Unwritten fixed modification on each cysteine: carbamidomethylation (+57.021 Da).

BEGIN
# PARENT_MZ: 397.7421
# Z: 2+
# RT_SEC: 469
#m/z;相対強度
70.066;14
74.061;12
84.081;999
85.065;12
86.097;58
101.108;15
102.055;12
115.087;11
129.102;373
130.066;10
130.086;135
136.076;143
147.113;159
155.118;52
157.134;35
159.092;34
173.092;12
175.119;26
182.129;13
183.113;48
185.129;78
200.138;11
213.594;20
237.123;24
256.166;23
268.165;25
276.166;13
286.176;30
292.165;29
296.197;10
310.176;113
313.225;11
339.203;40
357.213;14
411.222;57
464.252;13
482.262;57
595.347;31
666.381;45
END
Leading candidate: KAIATYK (confidence 99%)
PTMs: none | Calculated mass: 793.4698 Da | Precursor error: -0.2 ppm | Matched intensity: 86% | Precursor neutral mass: 793.470 Da | Order not shown by the fragments: none
Annotation: T immonium at 74.061, K-NH3 immonium at 84.081, L/I immonium at 86.097, a1 at 101.108, y1-H2O at 129.102, y1-NH3 at 130.086, Y immonium at 136.076, y1 at 147.113, b2-H2O at 182.129, b2-NH3 at 183.113, b2 at 200.138, internal-AIA at 256.166, internal-IAT-H2O at 268.165, internal-IAT at 286.176, y2-H2O at 292.165, b3-NH3 at 296.197, y2 at 310.176, b3 at 313.225, internal-AIAT at 357.213, y3 at 411.222, y4-H2O at 464.252, y4 at 482.262, y5 at 595.347, y6 at 666.381

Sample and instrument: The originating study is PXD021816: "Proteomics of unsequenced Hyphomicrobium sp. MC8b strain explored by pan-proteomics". Organism: Hyphomicrobium sp. MC8b. Conditions of this sample: strain: MC8b; material: cells; medium: mineral minimal medium; time: exponential phase; genome: PRJEB40967. Protease for the digest: trypsin. Mass spectrometer used: Q Exactive HF.